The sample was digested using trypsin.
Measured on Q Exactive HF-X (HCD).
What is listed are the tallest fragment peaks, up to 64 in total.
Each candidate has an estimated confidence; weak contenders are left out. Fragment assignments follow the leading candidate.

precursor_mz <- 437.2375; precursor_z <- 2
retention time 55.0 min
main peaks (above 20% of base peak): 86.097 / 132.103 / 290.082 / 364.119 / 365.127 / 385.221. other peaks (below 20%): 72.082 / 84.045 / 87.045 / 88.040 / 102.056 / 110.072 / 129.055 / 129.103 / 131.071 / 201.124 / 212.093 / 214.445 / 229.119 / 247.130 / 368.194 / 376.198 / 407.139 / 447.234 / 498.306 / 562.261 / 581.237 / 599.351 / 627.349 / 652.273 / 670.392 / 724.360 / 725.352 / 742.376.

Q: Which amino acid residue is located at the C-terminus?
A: L/I, leucine or isoleucine.

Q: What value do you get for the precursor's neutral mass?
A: Multiplying (m/z − 1.00728) by 2 gives a neutral mass of 872.460 Da.

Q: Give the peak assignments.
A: 84.045 (Imm-E-H2O), 86.097 (Imm-L/I), 88.040 (Imm-D), 102.056 (Imm-E), 132.103 (y_1), 229.119 (y_2-H2O), 247.130 (y_2), 368.194 (b_3-NH3), 385.221 (b_3), 498.306 (b_4), 599.351 (a_5), 627.349 (b_5), 724.360 (b_6-H2O), 725.352 (b_6-NH3), 742.376 (b_6)

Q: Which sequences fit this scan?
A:
* RLDIEDI (0.98)

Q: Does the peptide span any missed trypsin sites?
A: The number of missed sites is 1: after R1.

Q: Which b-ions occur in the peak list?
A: b3, b4, b5 and b6.

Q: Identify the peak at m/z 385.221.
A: Peak at m/z 385.221, assigned b_3: the first 3 residues (RLD), charge 1+.